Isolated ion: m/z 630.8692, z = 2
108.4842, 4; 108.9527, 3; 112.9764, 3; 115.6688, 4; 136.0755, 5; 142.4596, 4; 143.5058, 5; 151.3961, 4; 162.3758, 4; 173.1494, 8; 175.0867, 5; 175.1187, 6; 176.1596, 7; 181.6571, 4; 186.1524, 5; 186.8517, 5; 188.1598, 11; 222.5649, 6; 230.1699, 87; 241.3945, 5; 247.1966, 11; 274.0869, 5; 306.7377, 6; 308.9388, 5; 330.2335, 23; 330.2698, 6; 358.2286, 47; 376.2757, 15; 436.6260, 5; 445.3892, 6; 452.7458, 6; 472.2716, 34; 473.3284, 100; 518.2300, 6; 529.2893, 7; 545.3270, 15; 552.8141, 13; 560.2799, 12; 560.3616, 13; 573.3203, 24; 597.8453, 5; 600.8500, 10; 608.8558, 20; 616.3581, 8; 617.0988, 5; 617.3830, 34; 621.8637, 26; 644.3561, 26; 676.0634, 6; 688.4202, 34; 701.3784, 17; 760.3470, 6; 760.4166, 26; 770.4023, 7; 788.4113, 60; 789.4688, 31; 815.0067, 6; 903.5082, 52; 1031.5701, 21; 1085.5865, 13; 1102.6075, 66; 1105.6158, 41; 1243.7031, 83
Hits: {"(+229.16)-QNTAGSPK(+229.16)": 0.99}
Modifications: a TMT 6/10/11-plex tag on the N-terminus and a TMT 6/10/11-plex tag on K8 | Elemental formula: C48[13C]8H95N13[15N]2O17 | Monoisotopic mass: 1259.7239 Da | Explained intensity: 59% | Bond coverage: 7 of 7 | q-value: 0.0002 | Source protein: Partitioning defective 3 homolog (PARD3, A0A8C0Q0U3) | Position in protein: 182-189 | Protein's organism: Canis lupus | Precursor neutral mass: 1259.724 Da | Order taken from the database: none
Explained peaks:
376.2757,y1
473.3284,y2
560.3616,y3
617.3830,y4
688.4202,y5
789.4688,y6
903.5082,y7
358.2286,b1
472.2716,b2
573.3203,b3
644.3561,b4
701.3784,b5
788.4113,b6
770.4023,b6-H2O
330.2335,a1
545.3270,a3
616.3581,a4
760.4166,a6
621.8637,precursor-H2O++
230.1699,tag ion

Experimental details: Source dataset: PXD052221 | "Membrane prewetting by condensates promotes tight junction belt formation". Sample from Canis lupus familiaris. The sample: strain: MDCK-II. The protease here was trypsin. The instrument in this experiment was Orbitrap Fusion Lumos.